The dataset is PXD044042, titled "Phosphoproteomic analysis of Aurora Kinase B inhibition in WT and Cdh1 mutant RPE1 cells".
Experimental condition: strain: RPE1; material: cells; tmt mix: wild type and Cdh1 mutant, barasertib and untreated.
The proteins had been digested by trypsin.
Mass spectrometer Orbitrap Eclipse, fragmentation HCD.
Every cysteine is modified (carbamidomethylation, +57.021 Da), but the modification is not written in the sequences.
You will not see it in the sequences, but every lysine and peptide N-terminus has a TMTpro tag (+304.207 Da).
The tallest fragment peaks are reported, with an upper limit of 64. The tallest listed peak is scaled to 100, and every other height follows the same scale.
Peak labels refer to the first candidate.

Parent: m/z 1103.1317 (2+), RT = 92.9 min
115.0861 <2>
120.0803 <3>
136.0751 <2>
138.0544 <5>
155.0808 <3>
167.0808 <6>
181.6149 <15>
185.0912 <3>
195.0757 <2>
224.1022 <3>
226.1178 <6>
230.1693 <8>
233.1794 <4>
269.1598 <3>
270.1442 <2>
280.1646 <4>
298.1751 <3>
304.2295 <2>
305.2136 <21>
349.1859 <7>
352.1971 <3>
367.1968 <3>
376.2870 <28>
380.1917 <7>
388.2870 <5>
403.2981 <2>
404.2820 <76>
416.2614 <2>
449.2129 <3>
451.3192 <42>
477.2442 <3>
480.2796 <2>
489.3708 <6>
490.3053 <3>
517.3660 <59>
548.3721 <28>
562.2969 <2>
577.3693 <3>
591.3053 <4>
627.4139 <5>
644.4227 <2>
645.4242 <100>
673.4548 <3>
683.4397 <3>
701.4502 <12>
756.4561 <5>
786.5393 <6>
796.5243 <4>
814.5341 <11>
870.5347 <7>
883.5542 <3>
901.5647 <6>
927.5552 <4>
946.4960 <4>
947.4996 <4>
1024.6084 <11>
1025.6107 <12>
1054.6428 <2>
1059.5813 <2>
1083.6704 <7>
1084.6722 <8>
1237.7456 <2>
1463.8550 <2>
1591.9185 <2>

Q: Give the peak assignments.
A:
| m/z | ion |
|---|---|
| 155.0808 | int PG |
| 167.0808 | int PS-H2O |
| 185.0912 | int PS |
| 226.1178 | int PQ |
| 280.1646 | int LPS-H2O |
| 298.1751 | int LPS |
| 305.2136 | cleaved tag |
| 376.2870 | a1 |
| 380.1917 | int PGPQ |
| 404.2820 | b1 |
| 451.3192 | y1 |
| 477.2442 | int PGPQP |
| 489.3708 | a2 |
| 517.3660 | b2 |
| 548.3721 | y2 |
| 627.4139 | y3-H2O |
| 645.4242 | y3 |
| 673.4548 | a4 |
| 683.4397 | b4-H2O |
| 701.4502 | b4 |
| 756.4561 | y4-NH3 |
| 786.5393 | a5 |
| 796.5243 | b5-H2O |
| 814.5341 | b5 |
| 870.5347 | y5 |
| 883.5542 | b6-H2O |
| 901.5647 | b6 |
| 927.5552 | y6 |
| 1024.6084 | y7 |
| 1025.6107 | y7 isotope |
| 1083.6704 | b8-H3PO4 |
| 1084.6722 | b8-H3PO4 isotope |
| 1237.7456 | b10-H3PO4 |

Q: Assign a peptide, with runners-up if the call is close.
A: VLPSISLS[+79.9663]PGPQPPK, 0.98

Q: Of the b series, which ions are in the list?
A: b1, b2, b4, b5 and b6.

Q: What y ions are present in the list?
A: y1, y2, y3, y5, y6 and y7.

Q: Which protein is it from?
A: Cell cycle checkpoint control protein RAD9A (RAD9A, Q99638), residues 321 to 335.